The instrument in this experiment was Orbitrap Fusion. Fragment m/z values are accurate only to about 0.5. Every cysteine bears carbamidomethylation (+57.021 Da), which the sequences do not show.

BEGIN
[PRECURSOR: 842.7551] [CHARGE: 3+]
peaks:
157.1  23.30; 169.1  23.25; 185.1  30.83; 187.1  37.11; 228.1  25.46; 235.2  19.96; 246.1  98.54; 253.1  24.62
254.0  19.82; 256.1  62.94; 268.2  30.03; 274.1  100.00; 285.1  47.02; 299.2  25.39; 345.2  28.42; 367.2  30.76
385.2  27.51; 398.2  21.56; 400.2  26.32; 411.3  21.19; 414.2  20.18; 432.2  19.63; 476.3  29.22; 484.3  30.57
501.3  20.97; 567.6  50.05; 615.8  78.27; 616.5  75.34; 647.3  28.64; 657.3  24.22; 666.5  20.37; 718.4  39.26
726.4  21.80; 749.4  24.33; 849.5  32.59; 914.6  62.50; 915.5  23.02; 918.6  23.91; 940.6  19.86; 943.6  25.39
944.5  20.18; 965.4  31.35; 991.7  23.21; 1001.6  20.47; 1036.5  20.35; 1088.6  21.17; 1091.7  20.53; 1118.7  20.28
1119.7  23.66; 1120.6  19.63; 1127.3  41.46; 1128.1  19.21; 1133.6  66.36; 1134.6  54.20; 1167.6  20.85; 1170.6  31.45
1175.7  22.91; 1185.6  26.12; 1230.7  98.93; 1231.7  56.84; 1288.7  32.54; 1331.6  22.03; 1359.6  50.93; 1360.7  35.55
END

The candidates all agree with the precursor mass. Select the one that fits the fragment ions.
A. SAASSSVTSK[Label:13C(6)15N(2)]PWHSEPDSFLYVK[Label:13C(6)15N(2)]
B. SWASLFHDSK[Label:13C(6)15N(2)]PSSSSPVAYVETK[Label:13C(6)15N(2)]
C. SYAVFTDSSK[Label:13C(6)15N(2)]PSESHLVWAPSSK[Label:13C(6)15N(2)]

B - SWASLFHDSK[Label:13C(6)15N(2)]PSSSSPVAYVETK[Label:13C(6)15N(2)]. Ion types: b and y; matched: 3 for A, 21 for B and 1 for C.

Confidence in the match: high
Annotation: 246.1 = a2+; 256.1 = y2+; 274.1 = b2+; 345.2 = b3+; 385.2 = y3+; 414.2 = b4-H2O+; 432.2 = b4+; 484.3 = y4+; 501.3 = y9++; 647.3 = y5+; 718.4 = y6+; 849.5 = y16++; 914.6 = y8+; 915.5 = y8+ isotope; 940.6 = b18++; 991.7 = y18++; 1001.6 = y9+; 1088.6 = y10+; 1091.7 = y20++; 1127.3 = y21++; 1167.6 = b10+; 1175.7 = y11+; 1359.6 = y13+; 1360.7 = y13+ isotope